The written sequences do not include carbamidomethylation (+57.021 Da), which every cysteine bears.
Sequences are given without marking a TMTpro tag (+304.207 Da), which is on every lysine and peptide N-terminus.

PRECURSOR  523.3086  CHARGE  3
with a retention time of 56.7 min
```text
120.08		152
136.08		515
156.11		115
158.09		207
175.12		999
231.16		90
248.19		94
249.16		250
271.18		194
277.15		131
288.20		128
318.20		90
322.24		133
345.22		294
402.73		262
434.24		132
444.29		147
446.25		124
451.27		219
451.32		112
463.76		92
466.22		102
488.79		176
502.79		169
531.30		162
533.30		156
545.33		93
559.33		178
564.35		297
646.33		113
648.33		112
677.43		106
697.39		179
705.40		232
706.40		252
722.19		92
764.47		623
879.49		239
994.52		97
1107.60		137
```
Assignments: y1 175.12, y2 288.20, y3 451.27, y4 564.35, y5 677.43, y6 764.47, y7 879.49, y8 994.52, y9 1107.60, b1++ 231.16, b3++ 345.22, b4++ 402.73, b5++ 446.25, b6++ 502.79, b7++ 559.33, y1-NH3 158.09, y2-NH3 271.18, y3-NH3 434.24, internal LY-CO 249.16, internal LY 277.15, immonium Y 136.08
Best match: RLDDSLLYLR
Estimated confidence: 99%
Modified residues: only the fixed ones; Share of listed intensity explained: 67%; Protein match: Large ribosomal subunit protein bL19m (Mrpl19, A6IAH2); Taxon: Rattus norvegicus; Measured neutral mass: 1566.904 Da

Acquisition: Organism: Rattus norvegicus. Recorded for this sample: material: whole brain. Enzymatic digestion was performed using trypsin. Instrument and fragmentation method: Orbitrap Fusion, HCD.